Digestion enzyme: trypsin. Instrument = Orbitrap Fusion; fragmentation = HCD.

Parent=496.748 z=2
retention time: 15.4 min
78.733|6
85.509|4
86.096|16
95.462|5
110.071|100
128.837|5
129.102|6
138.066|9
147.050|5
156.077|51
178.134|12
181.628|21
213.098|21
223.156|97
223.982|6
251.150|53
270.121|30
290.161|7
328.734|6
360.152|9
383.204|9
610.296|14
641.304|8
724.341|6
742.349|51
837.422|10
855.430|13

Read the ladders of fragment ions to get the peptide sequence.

Precursor m/z 496.748, charge 2+, neutral mass 991.481 Da.

Start at 19.018 (water plus a proton) and follow the y series from the C-terminus:
y1 156.077: +137.059 = H
y2 213.098: +57.021 = G
y3 270.121: +57.023 = G
y4 383.204: +113.083 = L/I
y 641.304: +258.100 = maybe E + E
y 742.349: +101.045 = T
y 855.430: +113.081 = L/I
Between the last y ion and the whole peptide (MH+): 137.06 = H

b fragments, read from the N-terminus, starting with one proton (1.007):
b2 251.150: +250.143 = possibly H + L/I (order not shown)
b 610.296: +359.146 = a stretch of undetermined residues
b 837.422: +227.126 = possibly A + R, or L/I + N, or Q + V (order not shown)
Last b -> MH+ - H2O (whole peptide): 137.06 = H

Result: HLT<gap 258.100>LGGH, incomplete where a mass is shown. Each L may be isoleucine.

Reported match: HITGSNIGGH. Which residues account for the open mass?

GSN weighs 258.096, for the gap of 258.100.
The peptide's calculated mass is 991.484 Da.

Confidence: 99%
Peak identities: 86.096: Imm-L/I, 110.071: Imm-H, 138.066: y1-H2O, 156.077: y1, 213.098: y2, 223.156: a2, 251.150: b2, 270.121: y3, 360.152: int. TGSN, 383.204: y4, 610.296: b6, 641.304: y7, 724.341: y8-H2O, 742.349: y8, 837.422: b9, 855.430: y9